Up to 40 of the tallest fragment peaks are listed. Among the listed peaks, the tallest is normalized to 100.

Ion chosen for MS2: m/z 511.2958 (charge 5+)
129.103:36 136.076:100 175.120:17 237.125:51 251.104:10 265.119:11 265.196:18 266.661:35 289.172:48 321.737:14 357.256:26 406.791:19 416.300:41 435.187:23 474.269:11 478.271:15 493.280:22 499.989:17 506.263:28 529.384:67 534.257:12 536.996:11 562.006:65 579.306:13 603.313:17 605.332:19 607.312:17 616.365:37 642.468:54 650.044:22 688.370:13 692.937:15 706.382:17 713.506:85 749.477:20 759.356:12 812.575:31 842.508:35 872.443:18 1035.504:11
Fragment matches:
175.120  y1
416.300  y3
529.384  y4
265.196  y4^2
642.468  y5
321.737  y5^2
713.506  y6
357.256  y6^2
812.575  y7
406.791  y7^2
692.937  y12^2
749.477  y13^2
499.989  y13^3
842.508  y15^2
562.006  y15^3
616.365  y16^3
650.044  y17^3
506.263  b4
605.332  b5
706.382  b6
688.370  b6-H2O
478.271  a4
237.125  int(TY-CO)
265.119  int(TY)
136.076  immonium Y
ID: VKDYVTYGEIDKDTLVALILKR
Reliability: very high
PTMs: none; Elemental formula: C117H194N28O35; Intensity explained: 74%; Protein's organism: Methanococcus maripaludis; Order not fixed by the main ion series: V1-Y4, G8-E9, D11-L15, L20-K21

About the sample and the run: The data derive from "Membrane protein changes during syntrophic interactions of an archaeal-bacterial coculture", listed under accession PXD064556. The study covers Nitratidesulfovibrio vulgaris str. Hildenborough and Methanococcus maripaludis S2. Recorded for this sample: material: whole cells; medium: CCMA medium, anaerobic, 37 °C; time: stationary phase. Digest: trypsin. The measurements used Orbitrap Exploris 480 as the mass spectrometer and HCD for fragmentation.